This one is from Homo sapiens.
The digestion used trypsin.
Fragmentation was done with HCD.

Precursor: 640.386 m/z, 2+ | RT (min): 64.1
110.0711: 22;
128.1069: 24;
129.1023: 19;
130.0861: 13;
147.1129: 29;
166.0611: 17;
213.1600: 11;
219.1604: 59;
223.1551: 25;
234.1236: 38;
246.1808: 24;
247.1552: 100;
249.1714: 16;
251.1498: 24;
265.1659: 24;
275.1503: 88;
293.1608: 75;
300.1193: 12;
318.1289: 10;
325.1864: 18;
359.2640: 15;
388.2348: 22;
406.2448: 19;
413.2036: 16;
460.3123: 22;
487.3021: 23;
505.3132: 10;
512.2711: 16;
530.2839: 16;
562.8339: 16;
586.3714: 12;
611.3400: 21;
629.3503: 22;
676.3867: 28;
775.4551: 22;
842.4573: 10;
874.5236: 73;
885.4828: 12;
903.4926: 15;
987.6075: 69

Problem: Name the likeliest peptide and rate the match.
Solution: (+42.01)-LHIVVSETLVK, 99%

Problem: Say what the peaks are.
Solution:
  275.1503 b2-H2O+
  293.1608 b2+
  874.5236 y8+
  987.6075 y9+
  147.1129 y1+
  676.3867 y6+
  223.1551 internal HI-CO
  246.1808 y2+
  265.1659 a2+
  251.1498 internal HI
  128.1069 a1+
  487.3021 b4-H2O+
  110.0711 imm(H)
  388.2348 y7++
  775.4551 y7+
  460.3123 y4+
  129.1023 y1-H2O+
  406.2448 b3+
  562.8339 y10++
  903.4926 b8-H2O+
  359.2640 y3+
  130.0861 y1-NH3+
  300.1193 internal SET-H2O
  586.3714 b5-H2O+
  213.1600 internal IV
  505.3132 b4+
  318.1289 internal SET